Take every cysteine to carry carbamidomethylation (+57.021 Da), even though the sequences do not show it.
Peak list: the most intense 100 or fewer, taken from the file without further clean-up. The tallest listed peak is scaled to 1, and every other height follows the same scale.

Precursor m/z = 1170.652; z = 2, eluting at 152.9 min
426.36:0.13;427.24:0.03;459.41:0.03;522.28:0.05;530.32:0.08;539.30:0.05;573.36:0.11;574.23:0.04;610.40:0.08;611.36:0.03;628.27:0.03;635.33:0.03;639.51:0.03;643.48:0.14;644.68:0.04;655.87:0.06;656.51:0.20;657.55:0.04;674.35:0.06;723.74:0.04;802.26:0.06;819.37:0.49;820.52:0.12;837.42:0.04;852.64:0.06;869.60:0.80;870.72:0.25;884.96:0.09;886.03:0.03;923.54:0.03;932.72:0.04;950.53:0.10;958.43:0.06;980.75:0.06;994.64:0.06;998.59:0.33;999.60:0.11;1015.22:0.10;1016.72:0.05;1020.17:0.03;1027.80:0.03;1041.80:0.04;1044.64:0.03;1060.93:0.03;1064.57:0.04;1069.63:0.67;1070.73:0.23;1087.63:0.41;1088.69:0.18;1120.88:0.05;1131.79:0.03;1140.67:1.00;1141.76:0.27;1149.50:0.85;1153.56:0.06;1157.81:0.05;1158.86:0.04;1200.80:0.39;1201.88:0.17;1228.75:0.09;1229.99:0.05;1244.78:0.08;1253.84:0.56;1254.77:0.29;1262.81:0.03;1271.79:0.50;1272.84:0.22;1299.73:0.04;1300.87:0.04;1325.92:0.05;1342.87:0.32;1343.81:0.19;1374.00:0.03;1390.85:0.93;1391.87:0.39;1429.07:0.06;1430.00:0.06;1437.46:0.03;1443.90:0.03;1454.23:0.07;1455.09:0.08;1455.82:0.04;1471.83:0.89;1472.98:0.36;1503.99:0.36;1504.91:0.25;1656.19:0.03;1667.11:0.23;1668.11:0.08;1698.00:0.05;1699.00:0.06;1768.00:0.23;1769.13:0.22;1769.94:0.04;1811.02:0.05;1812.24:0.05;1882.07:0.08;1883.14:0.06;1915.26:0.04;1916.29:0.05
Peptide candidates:
  [Carbamyl]-GLVLFTYLHLAAEPELAQALK, tentative, 40%
Neutral mass: 2339.289 Da
Ion assignments: 426.36 = b4+, 427.24 = b4+ 13C, 459.41 = y4+, 530.32 = y5+, 573.36 = b5+, 574.23 = b5+ 13C, 643.48 = y6+, 644.68 = y6+ 13C, 656.51 = b6-H2O+, 657.55 = b6-H2O+ 13C, 674.35 = b6+, 837.42 = b7+, 852.64 = y8-NH3+, 869.60 = y8+, 870.72 = y8+ 13C, 884.96 = y16++, 950.53 = b8+, 998.59 = y9+, 999.60 = y9+ 13C, 1069.63 = y10+, 1070.73 = y10+ 13C, 1087.63 = b9+, 1088.69 = b9+ 13C, 1120.88 = y20++, 1140.67 = y11+, 1141.76 = y11+ 13C, 1200.80 = b10+, 1201.88 = b10+ 13C, 1253.84 = y12+, 1254.77 = y12+ 13C, 1271.79 = b11+, 1272.84 = b11+ 13C, 1342.87 = b12+, 1343.81 = b12+ 13C, 1390.85 = y13+, 1391.87 = y13+ 13C, 1443.90 = a13+, 1471.83 = b13+, 1472.98 = b13+ 13C, 1503.99 = y14+, 1504.91 = y14+ 13C, 1667.11 = y15+, 1668.11 = y15+ 13C, 1698.00 = b15+, 1699.00 = b15+ 13C, 1768.00 = y16+, 1769.13 = y16+ 13C, 1811.02 = b16+, 1882.07 = b17+, 1883.14 = b17+ 13C

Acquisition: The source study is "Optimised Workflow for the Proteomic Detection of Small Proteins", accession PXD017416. Sampled organism(s): Bacillus subtilis subsp. subtilis str. 168. Recorded for this sample: strain: 168 trp+; material: cells; extract: Lys-C digest; method: LTQ Orbitrap Elite, CID. For these spectra the fragmentation method was CID. Fragment tolerance: 0.5 m/z.